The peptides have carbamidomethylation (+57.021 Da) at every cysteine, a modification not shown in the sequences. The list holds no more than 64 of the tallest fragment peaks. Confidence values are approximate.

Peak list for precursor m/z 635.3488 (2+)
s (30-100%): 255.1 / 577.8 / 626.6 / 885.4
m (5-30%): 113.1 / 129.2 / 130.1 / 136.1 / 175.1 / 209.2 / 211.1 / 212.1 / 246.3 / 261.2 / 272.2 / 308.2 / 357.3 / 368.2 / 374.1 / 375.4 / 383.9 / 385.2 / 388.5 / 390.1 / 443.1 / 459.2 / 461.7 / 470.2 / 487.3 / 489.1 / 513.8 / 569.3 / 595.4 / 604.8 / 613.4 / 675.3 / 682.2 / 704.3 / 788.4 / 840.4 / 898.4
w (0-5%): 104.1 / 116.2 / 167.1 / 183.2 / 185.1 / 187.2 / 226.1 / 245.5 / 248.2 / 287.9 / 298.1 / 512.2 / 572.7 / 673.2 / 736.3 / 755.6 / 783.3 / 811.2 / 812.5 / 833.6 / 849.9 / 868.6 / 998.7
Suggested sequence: DRLPLSTGPASR [0.99]
PTMs: none
Molecular formula: C53H92N18O18
Bonds covered: 8 of 11
Measured neutral mass: 1268.683 Da
Stretches of unproven order: S6-T7, P9-S11
Identified fragments:
ion	m/z
y1	175.1
b2-17	255.1
b2	272.2
a3	357.3
b3-17	368.2
b3	385.2
y9(2+)	443.1
y5-17	470.2
y5	487.3
y11(2+)	577.8
b5	595.4
prec-18(2+)	626.6
y7	675.3
b7	783.3
y8	788.4
b8	840.4
y9	885.4

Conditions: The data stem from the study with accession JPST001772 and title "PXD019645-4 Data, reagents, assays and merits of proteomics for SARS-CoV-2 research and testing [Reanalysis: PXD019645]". Proteins were cut into peptides with trypsin. Instrument for these spectra: Orbitrap Fusion Lumos. Expect fragment mass errors of up to 0.5 m/z.